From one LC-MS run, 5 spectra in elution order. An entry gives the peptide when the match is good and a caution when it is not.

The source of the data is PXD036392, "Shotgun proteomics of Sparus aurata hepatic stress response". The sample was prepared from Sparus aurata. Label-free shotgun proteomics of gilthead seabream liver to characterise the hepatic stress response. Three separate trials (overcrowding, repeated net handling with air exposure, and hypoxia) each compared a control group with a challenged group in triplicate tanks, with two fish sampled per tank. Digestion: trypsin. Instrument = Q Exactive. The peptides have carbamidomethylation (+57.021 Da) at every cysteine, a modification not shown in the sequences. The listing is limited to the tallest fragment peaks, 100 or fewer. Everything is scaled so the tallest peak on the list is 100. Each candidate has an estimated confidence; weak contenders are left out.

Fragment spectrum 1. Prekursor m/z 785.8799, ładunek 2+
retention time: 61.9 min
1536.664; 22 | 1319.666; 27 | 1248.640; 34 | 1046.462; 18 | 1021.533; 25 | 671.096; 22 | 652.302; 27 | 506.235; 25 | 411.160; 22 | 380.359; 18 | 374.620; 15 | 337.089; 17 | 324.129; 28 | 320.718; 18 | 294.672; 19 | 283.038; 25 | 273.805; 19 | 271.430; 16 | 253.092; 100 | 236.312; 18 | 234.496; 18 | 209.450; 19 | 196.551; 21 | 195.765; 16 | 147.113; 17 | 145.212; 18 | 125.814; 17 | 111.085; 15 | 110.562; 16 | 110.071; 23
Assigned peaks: y1 +K = 147.113; b2 +DH = 253.092; b3 +A = 324.129; b4 +S = 411.160; b6 +IQ = 652.302; b5-H2O = 506.235; immonium H = 110.071
Peptide call: DHASIQMNIAEVDK
Confidence: 90%
Precursor mass error: -0.3 ppm
Bond coverage: 5 of 13
Precursor neutral mass: 1569.745 Da

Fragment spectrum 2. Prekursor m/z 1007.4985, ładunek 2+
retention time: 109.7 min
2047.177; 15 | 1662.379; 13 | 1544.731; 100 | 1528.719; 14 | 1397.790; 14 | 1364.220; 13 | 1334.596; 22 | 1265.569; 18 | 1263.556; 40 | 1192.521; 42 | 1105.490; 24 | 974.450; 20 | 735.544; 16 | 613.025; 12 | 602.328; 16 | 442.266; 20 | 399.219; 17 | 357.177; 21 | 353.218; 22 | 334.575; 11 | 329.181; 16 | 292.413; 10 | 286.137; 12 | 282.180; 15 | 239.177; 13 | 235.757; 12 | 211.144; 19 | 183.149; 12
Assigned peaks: y5 = 602.328; y8 +QED = 974.450; y9 +M = 1105.490; y10 +S = 1192.521; y11 +A = 1263.556; y12 +A = 1334.596; y14 +PL = 1544.731; b4 = 357.177; a4 = 329.181; int(LP-CO) = 183.149; int(LP) = 211.144; int(PLA) = 282.180; int(DGL) = 286.137; int(PLAA) = 353.218
Peptide call: LADGLPLAASMQEDEQLGR
Confidence: 90%
Precursor mass error: -0.6 ppm
Bond coverage: 8 of 18
Precursor neutral mass: 2012.982 Da

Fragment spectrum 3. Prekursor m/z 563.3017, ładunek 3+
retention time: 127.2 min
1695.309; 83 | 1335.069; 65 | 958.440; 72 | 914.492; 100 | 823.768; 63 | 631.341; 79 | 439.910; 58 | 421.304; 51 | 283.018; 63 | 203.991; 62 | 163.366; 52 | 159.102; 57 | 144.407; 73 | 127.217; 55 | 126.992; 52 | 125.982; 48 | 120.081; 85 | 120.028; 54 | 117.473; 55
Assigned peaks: no ion series assigned
Peptide call: none found
Precursor neutral mass: 1686.883 Da

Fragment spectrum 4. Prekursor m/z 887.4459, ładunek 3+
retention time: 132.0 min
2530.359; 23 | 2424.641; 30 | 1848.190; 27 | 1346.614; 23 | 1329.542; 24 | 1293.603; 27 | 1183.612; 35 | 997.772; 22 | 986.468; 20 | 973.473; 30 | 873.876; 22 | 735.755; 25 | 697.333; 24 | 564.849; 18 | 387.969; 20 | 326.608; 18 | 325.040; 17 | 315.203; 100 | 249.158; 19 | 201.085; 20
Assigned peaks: y3 +PAK = 315.203; y11 = 1293.603; b8 = 973.473; b10 +PL = 1183.612; y12-H2O = 1346.614; a2 = 249.158; int(AE) = 201.085
Peptide call: YISPFHDIPLIAETEQYNDVPAK
Confidence: 60%
Precursor neutral mass: 2659.316 Da

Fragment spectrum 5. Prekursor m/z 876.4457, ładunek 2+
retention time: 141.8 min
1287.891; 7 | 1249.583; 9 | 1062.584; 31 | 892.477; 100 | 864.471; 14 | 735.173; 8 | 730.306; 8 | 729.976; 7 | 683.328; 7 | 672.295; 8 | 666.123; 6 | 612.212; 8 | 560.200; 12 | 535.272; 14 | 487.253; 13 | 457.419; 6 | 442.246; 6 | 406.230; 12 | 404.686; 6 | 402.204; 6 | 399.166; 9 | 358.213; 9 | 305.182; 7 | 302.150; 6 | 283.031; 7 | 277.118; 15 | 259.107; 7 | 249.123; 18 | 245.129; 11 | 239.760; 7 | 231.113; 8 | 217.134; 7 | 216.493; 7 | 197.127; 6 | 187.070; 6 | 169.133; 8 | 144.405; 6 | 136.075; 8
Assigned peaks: y3 +SAK = 305.182; y4 +T = 406.230; y5 +E = 535.272; y8 +PFL = 892.477; y10 +GI = 1062.584; b2 +EF = 277.118; b2-H2O = 259.107; b5-NH3 = 560.200; b6-H2O = 672.295; b7-NH3 = 730.306; a2 = 249.123; int(AD) = 187.070; int(PF-CO) = 217.134; int(PF) = 245.129; int(IPF) = 358.213; int(PFLE) = 487.253
Peptide call: EFADNLGIPFLETSAK
Confidence: 90%
Precursor mass error: -0.5 ppm
Bond coverage: 6 of 15
Precursor neutral mass: 1750.877 Da